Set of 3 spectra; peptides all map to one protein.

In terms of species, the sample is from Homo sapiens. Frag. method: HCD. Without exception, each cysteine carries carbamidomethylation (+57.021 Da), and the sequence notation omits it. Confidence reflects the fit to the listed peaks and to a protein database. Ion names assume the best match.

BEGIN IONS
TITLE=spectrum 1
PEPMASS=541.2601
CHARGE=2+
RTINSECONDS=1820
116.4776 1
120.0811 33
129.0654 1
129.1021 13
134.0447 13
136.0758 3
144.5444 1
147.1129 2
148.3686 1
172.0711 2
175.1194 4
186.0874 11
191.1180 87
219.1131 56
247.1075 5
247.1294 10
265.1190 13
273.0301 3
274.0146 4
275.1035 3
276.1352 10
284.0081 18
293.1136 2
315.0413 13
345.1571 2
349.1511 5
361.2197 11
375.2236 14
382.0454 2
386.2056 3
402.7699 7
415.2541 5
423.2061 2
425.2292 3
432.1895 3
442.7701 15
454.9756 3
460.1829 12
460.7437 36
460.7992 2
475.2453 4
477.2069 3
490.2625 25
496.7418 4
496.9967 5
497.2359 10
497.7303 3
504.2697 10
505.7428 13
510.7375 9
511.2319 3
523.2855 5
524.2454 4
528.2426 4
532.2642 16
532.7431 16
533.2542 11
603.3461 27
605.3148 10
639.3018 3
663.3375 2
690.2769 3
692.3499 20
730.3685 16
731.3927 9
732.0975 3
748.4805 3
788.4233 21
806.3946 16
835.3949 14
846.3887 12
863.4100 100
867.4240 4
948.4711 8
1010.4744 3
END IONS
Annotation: y1+ = 134.04 | y2+ = 247.13 | y3+ = 375.22 | y4+ = 504.27 | y5+ = 605.31 | y6+ = 692.35 | y7+ = 806.39 | y8+ = 863.41 | y9+ = 1010.47 | y9++ = 505.74 | b2+ = 219.11 | b3+ = 276.14 | b5+ = 477.21 | b8+ = 835.39 | b9+ = 948.47 | y8-NH3+ = 846.39 | y8-H2O++ = 423.21 | y9-H2O++ = 496.74 | y9-NH3++ = 497.24 | b5-NH3+ = 460.18 | b7-NH3+ = 690.28 | a2+ = 191.12 | precursor-NH3++ = 532.74 | internal GN = 172.07 | immonium F = 120.08
Candidates:
1) AFGNSTEKLD - 99%

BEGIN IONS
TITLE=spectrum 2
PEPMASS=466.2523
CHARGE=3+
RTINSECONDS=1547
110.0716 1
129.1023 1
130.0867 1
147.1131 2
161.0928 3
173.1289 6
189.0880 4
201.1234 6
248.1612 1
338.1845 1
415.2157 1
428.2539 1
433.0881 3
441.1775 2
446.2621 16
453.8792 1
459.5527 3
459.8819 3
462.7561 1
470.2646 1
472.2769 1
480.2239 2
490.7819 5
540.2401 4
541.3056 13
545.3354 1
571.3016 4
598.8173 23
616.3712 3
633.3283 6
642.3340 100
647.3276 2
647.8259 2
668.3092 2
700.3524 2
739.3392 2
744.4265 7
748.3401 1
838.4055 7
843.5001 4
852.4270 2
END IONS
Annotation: y1+ = 147.11 | y2+ = 248.16 | y4+ = 446.26 | y5+ = 545.34 | y6+ = 616.37 | y7+ = 744.43 | y8+ = 843.50 | y9++ = 490.78 | y10++ = 541.31 | y11++ = 598.82 | y12++ = 642.33 | b2+ = 201.12 | b8+ = 852.43 | y1-H2O+ = 129.10 | y1-NH3+ = 130.09 | y4-H2O+ = 428.25 | y12-H2O++ = 633.33 | a2+ = 173.13 | internal THV = 338.18 | internal SDTH = 441.18 | immonium H = 110.07
Candidates:
1) ISDTHVQAVPTTK - 99%

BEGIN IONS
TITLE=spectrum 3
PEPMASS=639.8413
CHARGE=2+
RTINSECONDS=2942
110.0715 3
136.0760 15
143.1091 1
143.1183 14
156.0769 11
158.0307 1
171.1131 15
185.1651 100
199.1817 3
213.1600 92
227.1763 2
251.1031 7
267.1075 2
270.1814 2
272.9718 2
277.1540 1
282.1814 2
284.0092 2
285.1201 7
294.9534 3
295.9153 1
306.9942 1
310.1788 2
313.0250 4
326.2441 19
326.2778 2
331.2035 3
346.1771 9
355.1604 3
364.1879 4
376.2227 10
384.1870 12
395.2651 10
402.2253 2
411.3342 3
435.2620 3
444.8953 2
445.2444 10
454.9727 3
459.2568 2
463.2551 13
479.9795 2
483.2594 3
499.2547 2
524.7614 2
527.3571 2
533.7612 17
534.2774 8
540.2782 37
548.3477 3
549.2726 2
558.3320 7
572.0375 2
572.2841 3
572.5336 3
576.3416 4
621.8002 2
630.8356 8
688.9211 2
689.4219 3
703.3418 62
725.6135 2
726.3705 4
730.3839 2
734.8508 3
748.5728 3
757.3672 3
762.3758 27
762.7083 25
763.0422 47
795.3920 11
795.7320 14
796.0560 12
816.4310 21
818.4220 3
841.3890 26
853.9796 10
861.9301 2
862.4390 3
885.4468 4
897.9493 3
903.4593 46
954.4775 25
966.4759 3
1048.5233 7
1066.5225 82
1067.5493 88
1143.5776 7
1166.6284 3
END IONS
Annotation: y1+ = 156.08 | y2+ = 285.12 | y3+ = 384.19 | y4+ = 483.26 | y5+ = 540.28 | y6+ = 703.34 | y7+ = 816.43 | y8+ = 903.46 | y9+ = 1066.52 | y9++ = 533.76 | b2+ = 213.16 | b3+ = 376.22 | b4+ = 463.26 | b5+ = 576.34 | y2-H2O+ = 267.11 | y8-H2O+ = 885.45 | y9-H2O++ = 524.76 | b4-H2O+ = 445.24 | b5-H2O+ = 558.33 | a2+ = 185.17 | a4+ = 435.26 | a5+ = 548.35 | precursor-H2O++ = 630.84 | internal YS = 251.10 | internal LY = 277.15 | internal LYS-H2O = 346.18 | internal LYS = 364.19 | immonium H = 110.07 | immonium Y = 136.08
Candidates:
1) VLYSLYGVVEH - 99%

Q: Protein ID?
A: Ubiquitin carboxyl-terminal hydrolase 16 (USP16, Q9Y5T5).

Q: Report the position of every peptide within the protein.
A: AFGNSTEKLD (326-335), VLYSLYGVVEH (740-750), ISDTHVQAVPTTK (796-808).

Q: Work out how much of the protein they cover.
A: The peptides cover 34 of the 823 residues, i.e. 4%.